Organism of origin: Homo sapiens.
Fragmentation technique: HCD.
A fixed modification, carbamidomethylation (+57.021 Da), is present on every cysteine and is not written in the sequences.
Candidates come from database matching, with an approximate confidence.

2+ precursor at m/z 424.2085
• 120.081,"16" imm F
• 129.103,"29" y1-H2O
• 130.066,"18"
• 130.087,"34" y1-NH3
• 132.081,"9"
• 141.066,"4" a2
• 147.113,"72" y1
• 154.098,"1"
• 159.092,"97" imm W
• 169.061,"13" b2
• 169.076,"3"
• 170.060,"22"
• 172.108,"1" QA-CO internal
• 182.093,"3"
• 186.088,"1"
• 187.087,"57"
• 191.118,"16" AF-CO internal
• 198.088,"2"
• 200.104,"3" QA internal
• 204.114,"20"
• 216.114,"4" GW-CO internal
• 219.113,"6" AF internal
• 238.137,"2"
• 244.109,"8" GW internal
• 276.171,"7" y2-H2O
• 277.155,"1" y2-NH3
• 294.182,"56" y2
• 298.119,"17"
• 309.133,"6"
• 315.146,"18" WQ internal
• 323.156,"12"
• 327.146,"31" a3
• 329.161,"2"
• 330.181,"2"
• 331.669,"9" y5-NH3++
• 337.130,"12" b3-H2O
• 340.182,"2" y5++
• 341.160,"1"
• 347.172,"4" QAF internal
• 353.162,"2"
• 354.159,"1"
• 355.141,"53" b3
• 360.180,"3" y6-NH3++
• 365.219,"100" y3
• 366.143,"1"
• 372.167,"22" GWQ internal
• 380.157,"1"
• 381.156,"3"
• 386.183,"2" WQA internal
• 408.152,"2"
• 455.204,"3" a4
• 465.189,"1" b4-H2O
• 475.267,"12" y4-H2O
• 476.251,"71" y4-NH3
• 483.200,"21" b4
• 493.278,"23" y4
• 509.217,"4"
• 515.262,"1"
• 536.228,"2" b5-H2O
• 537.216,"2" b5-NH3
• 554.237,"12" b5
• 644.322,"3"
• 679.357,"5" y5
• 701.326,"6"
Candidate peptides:
1) (-17.03)-QGWQAFK	99%
Mods: cyclisation to pyroglutamate on the N-terminus
Formula: C41H54N10O10
Theoretical neutral mass: 846.4024 Da
Error: +0.0 ppm
Share of listed intensity explained: 79%
Bonds covered: 5 of 6
Source protein: Sclerostin (SOST, Q9BQB4)
Protein positions: 24-30
Precursor neutral mass: 846.402 Da
Order not fixed by the main ion series: Q1-G2